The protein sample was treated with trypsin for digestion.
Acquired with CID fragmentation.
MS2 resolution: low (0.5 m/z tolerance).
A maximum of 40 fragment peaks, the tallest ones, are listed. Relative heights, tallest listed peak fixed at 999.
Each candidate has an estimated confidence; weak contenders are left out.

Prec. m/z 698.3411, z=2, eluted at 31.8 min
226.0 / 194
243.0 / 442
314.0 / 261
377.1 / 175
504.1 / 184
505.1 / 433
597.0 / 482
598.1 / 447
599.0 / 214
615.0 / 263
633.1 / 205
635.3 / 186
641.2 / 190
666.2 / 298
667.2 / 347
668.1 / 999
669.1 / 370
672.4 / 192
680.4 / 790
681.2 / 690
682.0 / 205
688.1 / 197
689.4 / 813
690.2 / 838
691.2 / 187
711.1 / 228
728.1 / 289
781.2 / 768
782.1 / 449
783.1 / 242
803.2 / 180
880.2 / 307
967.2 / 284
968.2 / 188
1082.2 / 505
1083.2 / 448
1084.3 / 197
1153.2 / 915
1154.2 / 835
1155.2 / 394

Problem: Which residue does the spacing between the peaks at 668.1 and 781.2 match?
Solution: For a gap of 113.1, the match is leucine or isoleucine (L/I), with residue mass 113.1.

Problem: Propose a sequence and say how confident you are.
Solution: NQADSVIYQTEK
Probability: 0.99
Other contenders: nothing close

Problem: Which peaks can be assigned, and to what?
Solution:
- 226.0: b2-17
- 243.0: b2
- 314.0: b3
- 377.1: y3
- 505.1: y4
- 597.0: b6-18
- 615.0: b6
- 641.2: y11(2+)
- 668.1: y5
- 669.1: y5 13C
- 689.4: p-18(2+)
- 711.1: b7-17
- 728.1: b7
- 781.2: y6
- 782.1: y6 13C
- 880.2: y7
- 967.2: y8
- 968.2: y8 13C
- 1082.2: y9
- 1153.2: y10
- 1154.2: y10 13C

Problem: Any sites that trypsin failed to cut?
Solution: Missed sites: 0.

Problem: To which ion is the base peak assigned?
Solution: The ion observed at m/z 668.1 is y5. It represents the last 5 residues (YQTEK), charge 1+.

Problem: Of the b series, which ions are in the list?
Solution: b2, b3, b6 and b7.

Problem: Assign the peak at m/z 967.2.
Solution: The signal at m/z 967.2 corresponds to y8, namely the last 8 residues (SVIYQTEK), charge 1+.